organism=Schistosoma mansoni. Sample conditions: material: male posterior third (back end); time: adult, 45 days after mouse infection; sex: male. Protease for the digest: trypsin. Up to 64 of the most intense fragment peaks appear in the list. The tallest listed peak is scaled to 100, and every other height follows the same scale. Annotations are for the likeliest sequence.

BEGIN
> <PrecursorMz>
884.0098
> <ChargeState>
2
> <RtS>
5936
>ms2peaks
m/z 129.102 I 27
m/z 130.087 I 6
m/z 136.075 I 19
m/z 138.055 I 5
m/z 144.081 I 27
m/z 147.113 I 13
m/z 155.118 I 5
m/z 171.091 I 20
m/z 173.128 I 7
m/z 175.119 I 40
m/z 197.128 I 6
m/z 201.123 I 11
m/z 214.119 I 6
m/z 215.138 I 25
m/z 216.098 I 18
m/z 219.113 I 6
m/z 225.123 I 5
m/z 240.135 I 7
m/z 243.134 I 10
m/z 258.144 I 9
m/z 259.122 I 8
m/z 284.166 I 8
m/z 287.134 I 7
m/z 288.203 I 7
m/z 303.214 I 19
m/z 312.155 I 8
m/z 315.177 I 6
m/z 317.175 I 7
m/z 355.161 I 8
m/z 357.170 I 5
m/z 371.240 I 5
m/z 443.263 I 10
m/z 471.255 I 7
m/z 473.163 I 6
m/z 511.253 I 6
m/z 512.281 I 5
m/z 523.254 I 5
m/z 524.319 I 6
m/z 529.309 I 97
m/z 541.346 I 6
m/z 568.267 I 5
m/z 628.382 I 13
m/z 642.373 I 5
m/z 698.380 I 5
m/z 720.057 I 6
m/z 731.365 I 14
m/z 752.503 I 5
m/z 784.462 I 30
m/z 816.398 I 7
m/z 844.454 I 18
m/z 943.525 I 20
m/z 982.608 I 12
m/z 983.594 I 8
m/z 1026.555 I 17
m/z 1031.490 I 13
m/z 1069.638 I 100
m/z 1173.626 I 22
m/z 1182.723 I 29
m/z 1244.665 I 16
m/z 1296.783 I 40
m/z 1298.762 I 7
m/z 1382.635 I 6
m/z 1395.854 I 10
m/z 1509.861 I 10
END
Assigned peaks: 175.119 is y1; 541.346 is y5; 628.382 is y6; 784.462 is y8; 982.608 is y10; 1069.638 is y11; 1182.723 is y12; 1296.783 is y13; 1395.854 is y14; 1509.861 is y15; 258.144 is b2; 471.255 is b4; 698.380 is b6; 524.319 is y5-NH3; 240.135 is b2-H2O; 355.161 is b3-NH3; 568.267 is b5-NH3; 512.281 is b10-NH3²⁺; 443.263 is a4
Peptide: KENVNISVVGVSPGLVR (confident, 99%)
Modifications: none | Precursor error: +0.0 ppm | Explained intensity: 38% | Bond coverage: 10 of 16 | Neutral mass: 1766.005 Da | Stretches of unproven order: K1-E2, G10-V11, P13-V16
Likely interfering peptide: EISQAFM(ox)VLSDPEKR/2 at m/z 883.44, with 243.134 is b2; 303.214 is y2; 529.309 is y4; 731.365 is y6; 844.454 is y7; 943.525 is y8